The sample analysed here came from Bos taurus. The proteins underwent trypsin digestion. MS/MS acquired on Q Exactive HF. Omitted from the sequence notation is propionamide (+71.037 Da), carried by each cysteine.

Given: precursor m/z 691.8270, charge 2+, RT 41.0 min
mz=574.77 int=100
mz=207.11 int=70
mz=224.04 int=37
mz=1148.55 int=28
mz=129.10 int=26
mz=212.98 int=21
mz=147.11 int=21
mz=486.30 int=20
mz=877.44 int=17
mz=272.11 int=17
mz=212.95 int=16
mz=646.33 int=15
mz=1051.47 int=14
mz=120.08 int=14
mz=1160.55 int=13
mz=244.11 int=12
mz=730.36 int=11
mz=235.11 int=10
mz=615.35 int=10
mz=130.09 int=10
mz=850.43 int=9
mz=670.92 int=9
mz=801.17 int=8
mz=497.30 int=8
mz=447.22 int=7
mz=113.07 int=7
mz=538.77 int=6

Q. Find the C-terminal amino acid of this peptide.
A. Lysine, K.

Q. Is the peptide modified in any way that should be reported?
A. No, there is none to report.

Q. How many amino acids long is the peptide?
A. Peptide length = 11 residues.

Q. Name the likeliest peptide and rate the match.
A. SFPCFDEPNKK, 99%

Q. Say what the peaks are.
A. 574.77 [y9++] | 207.11 [a2] | 1148.55 [y9] | 129.10 [y1-H2O] | 147.11 [y1] | 486.30 [y4] | 877.44 [y7] | 272.11 [int PC] | 1051.47 [y8] | 120.08 [Imm-F] | 244.11 [int PC-CO] | 730.36 [y6] | 235.11 [b2] | 615.35 [y5] | 130.09 [y1-NH3]

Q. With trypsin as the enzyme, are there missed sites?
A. 1 found, after K10.

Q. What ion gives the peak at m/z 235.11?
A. At m/z 235.11 the ion is b2, which denotes the first 2 residues (SF), charge 1+.

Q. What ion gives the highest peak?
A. The signal at m/z 574.77 is annotated y9++: the last 9 residues (PCFDEPNKK), charge 2+.